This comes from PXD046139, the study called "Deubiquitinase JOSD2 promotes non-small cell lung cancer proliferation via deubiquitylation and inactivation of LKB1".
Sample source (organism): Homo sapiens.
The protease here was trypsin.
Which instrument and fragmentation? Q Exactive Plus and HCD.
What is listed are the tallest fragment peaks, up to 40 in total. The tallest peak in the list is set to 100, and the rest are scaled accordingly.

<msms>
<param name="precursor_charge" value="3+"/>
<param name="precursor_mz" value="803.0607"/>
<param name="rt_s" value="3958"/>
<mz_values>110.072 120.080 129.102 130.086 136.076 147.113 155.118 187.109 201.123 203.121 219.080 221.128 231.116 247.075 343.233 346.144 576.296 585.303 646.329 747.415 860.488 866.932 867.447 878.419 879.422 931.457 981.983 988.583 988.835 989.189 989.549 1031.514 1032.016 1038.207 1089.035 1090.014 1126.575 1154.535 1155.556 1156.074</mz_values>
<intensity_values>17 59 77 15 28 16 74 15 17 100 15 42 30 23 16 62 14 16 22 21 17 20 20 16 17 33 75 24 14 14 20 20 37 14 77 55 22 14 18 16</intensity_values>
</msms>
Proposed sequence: VMDVTEDEEEEIKLEINMLK [0.99]
Molecular formula: C102H171N23O39S2 | Calculated mass: 2406.1546 Da | Intensity explained: 57% | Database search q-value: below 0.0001 | Order not shown by the fragments: D7-I12, E15-L19
Fragment ions: [(129.102, "y(1)-H2O"), (130.086, "y(1)-NH3"), (147.113, "y(1)"), (201.123, "internal-VT"), (203.121, "a(2)"), (219.080, "internal-MD-CO"), (231.116, "b(2)"), (247.075, "internal-MD"), (346.144, "b(3)"), (747.415, "y(6)"), (860.488, "y(7)"), (866.932, "y(14)²⁺"), (931.457, "y(15)²⁺"), (981.983, "y(16)²⁺"), (988.583, "y(8)"), (1031.514, "y(17)²⁺"), (1032.016, "y(17)²⁺ isotope"), (1089.035, "y(18)²⁺"), (1154.535, "y(19)²⁺")]